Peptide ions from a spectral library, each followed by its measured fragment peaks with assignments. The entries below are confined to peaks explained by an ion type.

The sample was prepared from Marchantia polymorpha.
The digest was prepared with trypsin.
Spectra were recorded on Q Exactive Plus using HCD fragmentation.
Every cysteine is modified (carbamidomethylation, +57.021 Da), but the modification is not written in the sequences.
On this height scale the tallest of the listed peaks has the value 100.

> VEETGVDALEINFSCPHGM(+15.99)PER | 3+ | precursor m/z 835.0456
102.055 ; intensité 14 immonium E
120.081 ; intensité 16 immonium F
175.118 ; intensité 31 y1
201.123 ; intensité 88 a2
229.117 ; intensité 100 b2
358.160 ; intensité 27 b3
401.214 ; intensité 40 y3
429.196 ; intensité 14 internal DALE
516.232 ; intensité 15 b5
605.267 ; intensité 20 y5
674.281 ; intensité 25 y11^2+
730.819 ; intensité 33 y12^2+
775.380 ; intensité 21 y7-CH4SO
795.343 ; intensité 35 y13^2+
839.382 ; intensité 42 y7
851.884 ; intensité 34 y14^2+
887.404 ; intensité 21 y15^2+
912.914 ; intensité 18 y16-CH4SO^2+
944.914 ; intensité 52 y16^2+
999.406 ; intensité 17 y8
1022.441 ; intensité 14 y9-CH4SO
1022.959 ; intensité 28 y18^2+
1073.489 ; intensité 28 y19^2+
1086.442 ; intensité 28 y9
1138.004 ; intensité 17 y20^2+
1233.505 ; intensité 17 y10
1283.562 ; intensité 15 y11-CH4SO
1347.560 ; intensité 34 y11
1460.643 ; intensité 15 y12
1589.657 ; intensité 13 y13
Confidence: 0.99